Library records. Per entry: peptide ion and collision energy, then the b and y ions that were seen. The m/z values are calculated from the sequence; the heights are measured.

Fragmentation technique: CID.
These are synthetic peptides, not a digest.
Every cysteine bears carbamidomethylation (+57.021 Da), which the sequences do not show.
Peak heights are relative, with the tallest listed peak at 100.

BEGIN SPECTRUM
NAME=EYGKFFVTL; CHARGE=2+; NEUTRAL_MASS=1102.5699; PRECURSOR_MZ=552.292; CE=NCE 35
mz;norm. int.;ion
233.150;100;y2
293.113;10;b2
332.218;24;y3
406.239;5;y7 2+
478.230;71;b4
479.286;22;y4
486.745;48;b8 2+
487.771;14;y8 2+
625.298;3;b5
626.355;66;y5
754.450;38;y6
772.366;3;b6
811.471;38;y7
871.435;19;b7
972.483;7;b8
END SPECTRUM

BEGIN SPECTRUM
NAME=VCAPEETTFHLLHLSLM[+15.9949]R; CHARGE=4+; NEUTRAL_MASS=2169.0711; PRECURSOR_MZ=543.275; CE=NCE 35
mz;norm. int.;ion
260.106;6;b2
331.143;3;b3
435.238;1;y3
461.924;1;y11 3+
495.606;4;y12 3+
512.582;3;b13 3+
522.270;3;y4
568.324;3;y9 2+
581.635;1;y14 3+
613.986;55;y15 3+
616.982;3;b16 3+
635.354;2;y5
637.665;100;y16 3+
641.858;2;y10 2+
686.281;1;b6
691.008;15;y17 3+
692.382;4;y11 2+
742.906;3;y12 2+
768.369;3;b13 2+
807.427;3;y13 2+
871.948;3;y14 2+
920.475;9;y15 2+
END SPECTRUM

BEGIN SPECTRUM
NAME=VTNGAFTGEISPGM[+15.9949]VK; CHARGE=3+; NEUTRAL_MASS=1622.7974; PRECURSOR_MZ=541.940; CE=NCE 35
mz;norm. int.;ion
201.123;11;b2
274.149;56;y5 2+
317.665;52;y6 2+
374.207;30;y7 2+
438.728;2;y8 2+
443.225;6;b5
450.238;9;y4
467.239;4;y9 2+
547.291;100;y5
590.293;4;b6
591.297;4;y11 2+
626.816;6;y12 2+
634.323;96;y6
655.326;2;y13 2+
691.341;2;b7
712.348;11;y14 2+
747.407;13;y7
748.362;6;b8
762.872;2;y15 2+
877.405;4;b9
END SPECTRUM